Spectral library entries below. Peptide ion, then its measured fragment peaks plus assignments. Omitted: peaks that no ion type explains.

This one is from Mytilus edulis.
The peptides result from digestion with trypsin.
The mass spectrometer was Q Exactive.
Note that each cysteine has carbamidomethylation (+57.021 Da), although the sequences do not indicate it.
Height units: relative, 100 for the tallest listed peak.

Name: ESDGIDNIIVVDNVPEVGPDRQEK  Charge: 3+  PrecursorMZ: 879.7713
189.0862	3	a2
199.0701	3	b2-H2O
200.1386	9	internal-NI-CO
213.1584	3	internal-IV
227.1008	9	internal-PE
228.1341	3	internal-NI
230.0758	14	internal-DN
260.0873	3	internal-SDG
286.1391	3	internal-DGI
314.0978	4	b3-H2O
329.1444	9	internal-VDN
341.2165	5	internal-NII
343.1600	11	internal-IDN
371.1186	17	b4-H2O
428.2120	11	internal-VVDN
484.1991	3	b5-H2O
560.3130	13	y4
577.7957	18	y10²⁺
713.2801	3	b7-H2O
741.8678	4	y13²⁺
772.3896	3	y6
791.3940	10	y14²⁺
826.3541	13	b8-H2O
829.4150	22	y7
840.9239	10	y15²⁺
897.4700	5	y16²⁺
928.4794	11	y8
953.9987	4	y17²⁺
1057.5135	4	y9
1138.5698	4	b11-NH3
1154.5764	100	y10
1253.6414	5	y11
1367.6841	10	y12
1482.7201	10	y13
1483.7168	10	b14
1581.7761	11	y14
1680.8400	9	y15
Estimated confidence: 99%

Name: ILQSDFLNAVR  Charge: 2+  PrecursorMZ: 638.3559
101.0710	41	Q immonium
120.0806	41	F immonium
158.0921	4	y1-NH3
175.1185	27	y1
188.1019	2	internal-QS-CO
198.0870	5	internal-QS-H2O
199.1801	57	a2
214.1540	2	internal-LQ-CO
216.0970	5	internal-QS
227.1749	17	b2
242.1492	12	internal-LQ
263.1017	2	internal-DF
274.1870	5	y2
313.1146	4	internal-QSD-H2O
331.1223	3	internal-QSD
345.2236	12	y3
350.1338	3	internal-SDF
355.2329	6	b3
442.2355	7	y4-NH3
459.2672	30	y4
516.2661	32	y9-H2O²⁺
572.3502	28	y5
719.4178	50	y6
834.4447	32	y7
903.4591	4	y8-H2O
921.4767	100	y8
1031.5211	14	y9-H2O
1032.5142	32	y9-NH3
1049.5352	73	y9
1162.6151	14	y10
Estimated confidence: 99%